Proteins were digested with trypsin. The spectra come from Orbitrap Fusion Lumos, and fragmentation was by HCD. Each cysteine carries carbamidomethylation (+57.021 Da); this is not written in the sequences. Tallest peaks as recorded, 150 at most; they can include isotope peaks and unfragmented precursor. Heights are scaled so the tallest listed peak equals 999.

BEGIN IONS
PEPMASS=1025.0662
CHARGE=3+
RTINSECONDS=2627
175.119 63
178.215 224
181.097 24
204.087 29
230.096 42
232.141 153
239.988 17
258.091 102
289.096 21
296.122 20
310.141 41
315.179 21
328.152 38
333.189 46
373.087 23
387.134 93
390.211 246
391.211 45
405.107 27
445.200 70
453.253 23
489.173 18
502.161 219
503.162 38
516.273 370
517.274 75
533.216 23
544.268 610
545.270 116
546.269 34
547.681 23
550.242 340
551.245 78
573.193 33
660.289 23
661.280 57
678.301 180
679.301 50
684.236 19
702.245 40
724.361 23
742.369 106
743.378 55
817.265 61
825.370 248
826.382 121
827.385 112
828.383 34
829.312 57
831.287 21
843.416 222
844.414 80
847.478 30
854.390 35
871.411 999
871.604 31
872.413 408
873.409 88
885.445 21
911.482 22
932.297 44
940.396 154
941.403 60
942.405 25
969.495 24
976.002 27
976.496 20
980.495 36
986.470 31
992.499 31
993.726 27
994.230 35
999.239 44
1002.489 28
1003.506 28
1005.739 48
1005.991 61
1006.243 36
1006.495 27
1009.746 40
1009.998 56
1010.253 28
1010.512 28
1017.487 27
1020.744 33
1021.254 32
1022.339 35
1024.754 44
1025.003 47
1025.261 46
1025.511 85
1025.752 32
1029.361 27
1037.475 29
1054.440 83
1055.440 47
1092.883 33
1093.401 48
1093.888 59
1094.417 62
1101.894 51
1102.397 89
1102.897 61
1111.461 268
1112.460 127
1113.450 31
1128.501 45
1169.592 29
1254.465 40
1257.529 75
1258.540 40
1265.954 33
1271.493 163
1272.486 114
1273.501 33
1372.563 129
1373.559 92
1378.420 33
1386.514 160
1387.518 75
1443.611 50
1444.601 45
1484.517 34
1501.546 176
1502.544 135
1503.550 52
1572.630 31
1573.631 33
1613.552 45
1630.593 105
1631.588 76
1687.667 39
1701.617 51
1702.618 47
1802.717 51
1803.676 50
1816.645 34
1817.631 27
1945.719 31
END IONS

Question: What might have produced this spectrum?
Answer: RQCVPTEPCEDAEDDCGNDFQCGTGR, very high

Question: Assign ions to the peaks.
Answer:
ion	m/z
y1	175.119
y2	232.141
y3	333.189
y4	390.211
y5	550.242
y6	678.301
y7	825.370
y8	940.396
y9	1054.440
y10	1111.461
y11	1271.493
y12	1386.514
y13	1501.546
y14	1630.593
y15	1701.617
y16	1816.645
y19 2+	1101.894
b3	445.200
b4	544.268
b6	742.369
b7	871.411
b9	1128.501
b10	1257.529
b11	1372.563
b12	1443.611
b13	1572.630
b14	1687.667
b15	1802.717
y3-H2O	315.179
y5-NH3	533.216
y6-H2O	660.289
y6-NH3	661.280
y11-NH3	1254.465
y13-NH3	1484.517
y14-NH3	1613.552
y19-H2O 2+	1092.883
b6-H2O	724.361
b7-NH3	854.390
a4	516.273
a7	843.416
int. PC-CO	230.096
int. PC	258.091
int. QC	289.096
int. PTE-H2O	310.141
int. PTE	328.152
int. EPC	387.134
int. CED	405.107
int. PCED	502.161
int. PCEDAE	702.245
y4 M+1	391.211
int. PCED M+1	503.162
a4 M+1	517.274
b4 M+1	545.270
b4 M+2	546.269
y5 M+1	551.245
y6 M+1	679.301
b6 M+1	743.378
a7 M+1	844.414
b7 M+1	872.413
b7 M+2	873.409
y8 M+1	941.403
y8 M+2	942.405
y9 M+1	1055.440
y19 2+ M+1	1102.397
y19 2+ M+2	1102.897
y10 M+1	1112.460
b10 M+1	1258.540
y11 M+1	1272.486
b11 M+1	1373.559
y12 M+1	1387.518
y13 M+1	1502.544
y13 M+2	1503.550
b13 M+1	1573.631
y14 M+1	1631.588
y15 M+1	1702.618